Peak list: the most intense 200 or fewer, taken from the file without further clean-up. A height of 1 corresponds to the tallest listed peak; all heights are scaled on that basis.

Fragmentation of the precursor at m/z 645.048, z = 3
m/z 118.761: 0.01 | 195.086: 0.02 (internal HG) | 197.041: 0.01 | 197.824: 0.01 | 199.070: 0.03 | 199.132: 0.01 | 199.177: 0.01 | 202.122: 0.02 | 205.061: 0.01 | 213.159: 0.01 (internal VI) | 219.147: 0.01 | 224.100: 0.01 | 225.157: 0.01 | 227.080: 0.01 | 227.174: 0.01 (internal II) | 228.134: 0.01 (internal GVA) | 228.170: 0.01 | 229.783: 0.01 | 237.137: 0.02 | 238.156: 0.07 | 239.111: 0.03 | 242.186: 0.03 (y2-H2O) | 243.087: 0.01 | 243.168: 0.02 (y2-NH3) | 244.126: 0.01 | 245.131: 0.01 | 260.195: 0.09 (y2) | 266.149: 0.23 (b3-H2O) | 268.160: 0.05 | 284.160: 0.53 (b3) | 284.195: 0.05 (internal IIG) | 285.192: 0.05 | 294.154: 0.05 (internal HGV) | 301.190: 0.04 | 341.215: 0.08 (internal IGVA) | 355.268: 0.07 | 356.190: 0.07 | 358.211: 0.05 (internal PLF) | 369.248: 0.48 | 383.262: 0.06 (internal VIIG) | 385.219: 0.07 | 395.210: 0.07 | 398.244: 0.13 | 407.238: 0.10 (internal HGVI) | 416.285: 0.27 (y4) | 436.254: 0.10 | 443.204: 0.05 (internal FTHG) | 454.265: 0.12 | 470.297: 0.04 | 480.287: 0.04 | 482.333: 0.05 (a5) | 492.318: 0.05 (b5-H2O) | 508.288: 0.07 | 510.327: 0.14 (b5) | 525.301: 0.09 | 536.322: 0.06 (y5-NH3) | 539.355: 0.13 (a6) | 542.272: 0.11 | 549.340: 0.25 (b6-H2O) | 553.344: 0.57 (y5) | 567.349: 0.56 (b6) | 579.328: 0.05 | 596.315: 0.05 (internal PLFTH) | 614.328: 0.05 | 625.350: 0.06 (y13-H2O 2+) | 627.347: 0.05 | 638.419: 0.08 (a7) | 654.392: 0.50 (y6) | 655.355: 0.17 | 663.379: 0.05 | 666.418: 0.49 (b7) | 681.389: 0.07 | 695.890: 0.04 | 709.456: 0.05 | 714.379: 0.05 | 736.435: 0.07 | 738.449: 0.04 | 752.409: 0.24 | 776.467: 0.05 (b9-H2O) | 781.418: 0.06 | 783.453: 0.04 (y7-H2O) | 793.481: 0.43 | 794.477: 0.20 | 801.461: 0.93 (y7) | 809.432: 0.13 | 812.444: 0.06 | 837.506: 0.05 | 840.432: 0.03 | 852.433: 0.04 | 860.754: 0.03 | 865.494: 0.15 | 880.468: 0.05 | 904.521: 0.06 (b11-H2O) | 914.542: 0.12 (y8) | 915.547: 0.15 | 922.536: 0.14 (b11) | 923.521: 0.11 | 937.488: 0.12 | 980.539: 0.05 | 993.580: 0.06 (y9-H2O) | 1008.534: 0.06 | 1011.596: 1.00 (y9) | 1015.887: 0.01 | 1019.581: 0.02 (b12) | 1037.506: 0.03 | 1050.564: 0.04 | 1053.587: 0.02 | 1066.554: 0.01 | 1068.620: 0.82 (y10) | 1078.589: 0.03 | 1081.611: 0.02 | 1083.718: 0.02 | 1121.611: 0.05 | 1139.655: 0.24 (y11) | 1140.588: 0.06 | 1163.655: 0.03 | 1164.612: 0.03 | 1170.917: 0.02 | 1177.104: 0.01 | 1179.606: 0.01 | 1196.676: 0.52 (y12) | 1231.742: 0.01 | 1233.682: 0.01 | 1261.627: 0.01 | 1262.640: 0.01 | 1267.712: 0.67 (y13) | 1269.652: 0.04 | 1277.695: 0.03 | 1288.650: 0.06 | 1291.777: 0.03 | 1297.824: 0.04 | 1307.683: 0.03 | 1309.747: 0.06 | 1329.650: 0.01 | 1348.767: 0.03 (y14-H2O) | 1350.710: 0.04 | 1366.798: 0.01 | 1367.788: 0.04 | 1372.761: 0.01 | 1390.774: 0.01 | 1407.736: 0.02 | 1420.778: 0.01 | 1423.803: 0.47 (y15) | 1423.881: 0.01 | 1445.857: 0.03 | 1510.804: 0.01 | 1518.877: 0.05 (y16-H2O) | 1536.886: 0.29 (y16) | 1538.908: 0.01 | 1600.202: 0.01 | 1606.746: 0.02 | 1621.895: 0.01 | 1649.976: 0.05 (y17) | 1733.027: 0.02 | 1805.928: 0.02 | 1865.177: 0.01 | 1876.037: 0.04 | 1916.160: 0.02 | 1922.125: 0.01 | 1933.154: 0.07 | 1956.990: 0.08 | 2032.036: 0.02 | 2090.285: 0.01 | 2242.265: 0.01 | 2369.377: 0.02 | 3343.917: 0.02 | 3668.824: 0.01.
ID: PSVIIGVAGAGPLFTHGVIK
ID confidence: confident, 99%
Other candidates: none
Molecular formula: C91H149N23O23
Explained intensity: 64%
From protein: NAD-dependent malic enzyme, mitochondrial (Me2, Q99KE1)
Position in protein: 386-405
Species: Mus musculus
Measured neutral mass: 1932.122 Da

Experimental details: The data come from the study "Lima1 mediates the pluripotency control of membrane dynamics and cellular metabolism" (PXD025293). Derived from Mus musculus. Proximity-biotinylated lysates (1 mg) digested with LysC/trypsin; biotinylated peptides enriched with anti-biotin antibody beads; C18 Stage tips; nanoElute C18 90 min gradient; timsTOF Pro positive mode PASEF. Conditions of this sample: treatment: proximity-dependent biotinylation of Lima1 interactors; extract: anti-biotin antibody enrichment of biotinylated peptides. The enzyme used for digestion was trypsin. Run on timsTOF Pro. Multiply charged fragments may be listed at their singly charged m/z, since the data were charge-deconvoluted.